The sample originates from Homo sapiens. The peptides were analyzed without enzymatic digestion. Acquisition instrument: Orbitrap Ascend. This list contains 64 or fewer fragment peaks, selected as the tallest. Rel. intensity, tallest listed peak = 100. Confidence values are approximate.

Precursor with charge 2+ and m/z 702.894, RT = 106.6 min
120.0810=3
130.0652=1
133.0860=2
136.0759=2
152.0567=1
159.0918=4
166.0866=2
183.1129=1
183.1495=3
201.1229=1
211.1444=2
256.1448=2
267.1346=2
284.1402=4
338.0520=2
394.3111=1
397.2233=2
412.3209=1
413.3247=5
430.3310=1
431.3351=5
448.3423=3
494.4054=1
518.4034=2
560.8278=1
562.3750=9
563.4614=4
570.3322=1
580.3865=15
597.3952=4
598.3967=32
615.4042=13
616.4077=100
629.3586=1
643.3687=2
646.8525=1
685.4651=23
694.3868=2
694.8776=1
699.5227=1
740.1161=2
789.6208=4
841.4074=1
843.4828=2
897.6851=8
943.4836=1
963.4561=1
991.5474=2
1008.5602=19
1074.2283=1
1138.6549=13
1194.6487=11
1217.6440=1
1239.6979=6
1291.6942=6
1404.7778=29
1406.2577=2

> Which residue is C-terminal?
F (phenylalanine).

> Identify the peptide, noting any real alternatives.
LPWPFRNKVTF
Estimated confidence: confident, 99%
Close rivals: none

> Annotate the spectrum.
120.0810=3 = immonium F
130.0652=1 = none
133.0860=2 = none
136.0759=2 = none
152.0567=1 = none
159.0918=4 = immonium W
166.0866=2 = y1
183.1129=1 = none
183.1495=3 = a2
201.1229=1 = none
211.1444=2 = b2
256.1448=2 = none
267.1346=2 = y2
284.1402=4 = none
338.0520=2 = none
394.3111=1 = none
397.2233=2 = b3
412.3209=1 = none
413.3247=5 = none
430.3310=1 = none
431.3351=5 = none
448.3423=3 = none
494.4054=1 = none
518.4034=2 = none
560.8278=1 = b9-H2O++
562.3750=9 = none
563.4614=4 = none
570.3322=1 = none
580.3865=15 = none
597.3952=4 = none
598.3967=32 = none
615.4042=13 = none
616.4077=100 = none
629.3586=1 = none
643.3687=2 = internal PFRNK
646.8525=1 = none
685.4651=23 = none
694.3868=2 = prec-NH3++
694.8776=1 = none
699.5227=1 = none
740.1161=2 = none
789.6208=4 = none
841.4074=1 = none
843.4828=2 = none
897.6851=8 = none
943.4836=1 = none
963.4561=1 = none
991.5474=2 = y8-NH3
1008.5602=19 = y8
1074.2283=1 = none
1138.6549=13 = b9
1194.6487=11 = y9
1217.6440=1 = none
1239.6979=6 = b10
1291.6942=6 = y10
1404.7778=29 = prec
1406.2577=2 = none